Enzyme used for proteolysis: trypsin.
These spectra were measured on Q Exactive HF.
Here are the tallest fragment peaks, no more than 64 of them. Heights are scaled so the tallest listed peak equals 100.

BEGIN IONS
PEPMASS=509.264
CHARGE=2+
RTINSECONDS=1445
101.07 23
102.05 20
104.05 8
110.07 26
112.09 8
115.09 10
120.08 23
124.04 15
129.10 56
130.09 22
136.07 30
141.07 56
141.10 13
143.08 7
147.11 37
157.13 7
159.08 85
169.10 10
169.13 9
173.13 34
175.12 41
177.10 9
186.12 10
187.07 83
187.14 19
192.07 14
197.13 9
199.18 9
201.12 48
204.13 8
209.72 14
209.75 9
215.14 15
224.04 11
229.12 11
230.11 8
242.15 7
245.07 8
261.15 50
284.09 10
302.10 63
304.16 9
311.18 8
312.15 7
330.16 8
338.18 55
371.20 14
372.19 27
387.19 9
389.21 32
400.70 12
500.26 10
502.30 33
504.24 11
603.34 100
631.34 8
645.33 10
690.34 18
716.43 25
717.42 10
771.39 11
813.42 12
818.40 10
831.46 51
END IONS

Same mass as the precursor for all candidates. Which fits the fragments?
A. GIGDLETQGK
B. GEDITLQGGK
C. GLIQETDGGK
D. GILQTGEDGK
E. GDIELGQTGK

The answer is B.

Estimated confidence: confident
Assigned peaks:
mz,ion
147.11,y1+
204.13,y2+
261.15,y3+
389.21,y4+
502.30,y5+
603.34,y6+
716.43,y7+
831.46,y8+
187.07,b2+
302.10,b3+
129.10,y1-H2O+
130.09,y1-NH3+
186.12,y2-H2O+
371.20,y4-H2O+
372.19,y4-NH3+
284.09,b3-H2O+
159.08,a2+
500.26,precursor-H2O++
187.14,internal IT-CO
197.13,internal IT-H2O
201.12,internal DI-CO
215.14,internal IT
229.12,internal DI
242.15,internal LQ
245.07,internal ED
330.16,internal DIT
101.07,imm. Q
102.05,imm. E